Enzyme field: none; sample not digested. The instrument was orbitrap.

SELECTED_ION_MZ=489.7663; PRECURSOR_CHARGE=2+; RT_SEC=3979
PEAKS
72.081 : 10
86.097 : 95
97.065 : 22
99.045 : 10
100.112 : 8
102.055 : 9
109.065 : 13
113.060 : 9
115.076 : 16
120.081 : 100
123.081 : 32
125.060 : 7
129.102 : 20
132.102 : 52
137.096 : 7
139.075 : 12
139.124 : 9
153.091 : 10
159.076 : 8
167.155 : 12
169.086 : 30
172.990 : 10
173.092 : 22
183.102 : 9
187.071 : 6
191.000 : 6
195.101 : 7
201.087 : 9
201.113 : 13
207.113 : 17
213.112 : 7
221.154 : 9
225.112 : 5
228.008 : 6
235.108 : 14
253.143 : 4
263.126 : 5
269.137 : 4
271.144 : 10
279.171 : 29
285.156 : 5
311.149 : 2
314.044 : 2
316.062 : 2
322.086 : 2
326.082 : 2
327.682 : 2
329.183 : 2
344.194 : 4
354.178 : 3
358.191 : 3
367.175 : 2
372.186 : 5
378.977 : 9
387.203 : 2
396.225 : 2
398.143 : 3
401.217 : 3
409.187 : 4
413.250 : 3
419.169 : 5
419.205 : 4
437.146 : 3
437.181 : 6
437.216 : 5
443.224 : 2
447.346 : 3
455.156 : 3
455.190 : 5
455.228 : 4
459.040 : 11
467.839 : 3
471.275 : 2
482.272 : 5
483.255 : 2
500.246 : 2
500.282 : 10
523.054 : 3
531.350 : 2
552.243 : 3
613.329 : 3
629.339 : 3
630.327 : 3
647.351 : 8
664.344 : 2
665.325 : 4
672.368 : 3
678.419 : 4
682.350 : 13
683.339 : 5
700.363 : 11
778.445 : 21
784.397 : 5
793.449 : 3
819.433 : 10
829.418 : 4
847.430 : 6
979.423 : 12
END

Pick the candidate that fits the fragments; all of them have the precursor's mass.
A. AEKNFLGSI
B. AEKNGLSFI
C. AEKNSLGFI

B, sequence AEKNGLSFI. Count the b and y ions that match: 6 for A, 10 for B and 8 for C.

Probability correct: 99%
Annotated peaks:
Imm-F 120.081
Imm-L/I 86.097
y1 132.102
y2 279.171
a2 173.092
y7 778.445
int. SF-CO 207.113
int. SF 235.108
b7-H2O 682.350
b7 700.363
a8 819.433
b2 201.087
Imm-E 102.055
b4-H2O²⁺ 213.112
b8 847.430
b7-NH3 683.339
int. EKN 372.186
int. NGL 285.156
b8-H2O 829.418
int. KNGL 413.250
int. EKN-H2O 354.178
b6 613.329
a7 672.368
b5 500.246
b4 443.224
b3 329.183